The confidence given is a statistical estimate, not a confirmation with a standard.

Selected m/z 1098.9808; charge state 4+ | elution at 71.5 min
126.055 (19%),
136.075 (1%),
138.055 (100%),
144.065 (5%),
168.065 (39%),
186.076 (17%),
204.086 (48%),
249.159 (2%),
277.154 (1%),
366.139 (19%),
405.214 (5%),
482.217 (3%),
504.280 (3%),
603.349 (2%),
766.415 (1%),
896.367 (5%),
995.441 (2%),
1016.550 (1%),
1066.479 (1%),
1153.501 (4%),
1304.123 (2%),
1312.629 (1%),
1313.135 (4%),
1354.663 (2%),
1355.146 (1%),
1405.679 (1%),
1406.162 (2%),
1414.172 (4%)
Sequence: YIQVVYLHNNNISAVGQNDFC[+57.0215]R, glycosylated (about 1769 Da of glycan, composition uncertain) - 0.90
Ion assignments:
  482.217 y3
  896.367 y7
  995.441 y8
  1066.479 y9
  1153.501 y10
  277.154 b2
  405.214 b3
  504.280 b4
  603.349 b5
  766.415 b6
  1016.550 b8
  249.159 a2
  138.055 ox HexNAc fragment
  144.065 ox HexNAc fragment
  168.065 ox HexNAc-2H2O
  186.076 ox HexNAc-H2O
  204.086 ox HexNAc
  366.139 ox HexHexNAc
  1312.629 Y0^2
  1414.172 Y1^2
  136.075 imm. Y
  1313.135 Y0^2 M+1

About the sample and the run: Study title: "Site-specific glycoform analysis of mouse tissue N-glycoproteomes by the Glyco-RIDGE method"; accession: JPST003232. The sample under study is from Mus musculus. Enzyme used for proteolysis: trypsin. Mass spectrometer used: LTQ Orbitrap Velos.